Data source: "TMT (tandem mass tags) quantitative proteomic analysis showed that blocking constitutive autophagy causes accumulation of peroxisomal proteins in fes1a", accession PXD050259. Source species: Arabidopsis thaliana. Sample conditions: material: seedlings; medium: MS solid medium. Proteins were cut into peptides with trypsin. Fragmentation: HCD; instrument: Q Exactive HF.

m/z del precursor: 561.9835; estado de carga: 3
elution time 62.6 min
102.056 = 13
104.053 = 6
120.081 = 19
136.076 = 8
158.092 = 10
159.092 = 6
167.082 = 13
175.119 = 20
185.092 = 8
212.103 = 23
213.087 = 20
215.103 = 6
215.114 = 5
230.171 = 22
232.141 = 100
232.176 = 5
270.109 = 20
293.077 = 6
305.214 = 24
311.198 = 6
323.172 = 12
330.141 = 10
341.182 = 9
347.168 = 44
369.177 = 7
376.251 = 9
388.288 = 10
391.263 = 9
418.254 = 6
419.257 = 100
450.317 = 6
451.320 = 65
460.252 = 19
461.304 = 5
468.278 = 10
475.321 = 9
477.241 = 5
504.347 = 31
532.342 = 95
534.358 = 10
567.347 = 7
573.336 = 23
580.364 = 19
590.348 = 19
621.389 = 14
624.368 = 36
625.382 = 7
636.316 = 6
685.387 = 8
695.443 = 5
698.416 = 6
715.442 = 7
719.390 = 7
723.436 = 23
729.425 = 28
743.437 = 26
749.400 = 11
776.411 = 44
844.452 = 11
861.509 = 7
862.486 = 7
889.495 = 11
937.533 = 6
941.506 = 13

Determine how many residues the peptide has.
Number of residues: 13.

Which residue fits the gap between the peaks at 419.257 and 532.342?
The gap amounts to 113.085; the matching residue is leucine or isoleucine (L/I) at residue mass 113.084.

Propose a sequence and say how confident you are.
[TMTpro]-NLPNPDGVLIN[Deamidated]GR
Probability correct: 99%

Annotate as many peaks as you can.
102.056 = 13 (n/a)
104.053 = 6 (n/a)
120.081 = 19 (n/a)
136.076 = 8 (n/a)
158.092 = 10 (y1-17)
159.092 = 6 (n/a)
167.082 = 13 (n/a)
175.119 = 20 (y1)
185.092 = 8 (PD-28 internal)
212.103 = 23 (PN internal)
213.087 = 20 (PD internal)
215.103 = 6 (n/a)
215.114 = 5 (y2-17)
230.171 = 22 (n/a)
232.141 = 100 (y2)
232.176 = 5 (n/a)
270.109 = 20 (PDG internal)
293.077 = 6 (n/a)
305.214 = 24 (whole tag)
311.198 = 6 (n/a)
323.172 = 12 (n/a)
330.141 = 10 (y3-17)
341.182 = 9 (n/a)
347.168 = 44 (y3)
369.177 = 7 (PDGV internal)
376.251 = 9 (n/a)
388.288 = 10 (n/a)
391.263 = 9 (a1)
418.254 = 6 (n/a)
419.257 = 100 (b1)
450.317 = 6 (n/a)
451.320 = 65 (n/a)
460.252 = 19 (y4)
461.304 = 5 (n/a)
468.278 = 10 (n/a)
475.321 = 9 (n/a)
477.241 = 5 (n/a)
504.347 = 31 (a2)
532.342 = 95 (b2)
534.358 = 10 (n/a)
567.347 = 7 (n/a)
573.336 = 23 (y5)
580.364 = 19 (n/a)
590.348 = 19 (n/a)
621.389 = 14 (n/a)
624.368 = 36 (n/a)
625.382 = 7 (n/a)
636.316 = 6 (n/a)
685.387 = 8 (n/a)
695.443 = 5 (n/a)
698.416 = 6 (n/a)
715.442 = 7 (a4)
719.390 = 7 (n/a)
723.436 = 23 (n/a)
729.425 = 28 (y7)
743.437 = 26 (b4)
749.400 = 11 (n/a)
776.411 = 44 (n/a)
844.452 = 11 (y8)
861.509 = 7 (n/a)
862.486 = 7 (n/a)
889.495 = 11 (n/a)
937.533 = 6 (n/a)
941.506 = 13 (y9)

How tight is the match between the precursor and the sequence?
The mass error is +0.6 ppm, as the calculated m/z is 561.9832.

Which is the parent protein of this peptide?
At4g22010 (SKS4, O65449), residues 183 to 195 (not unique: other genes encoding it, 1).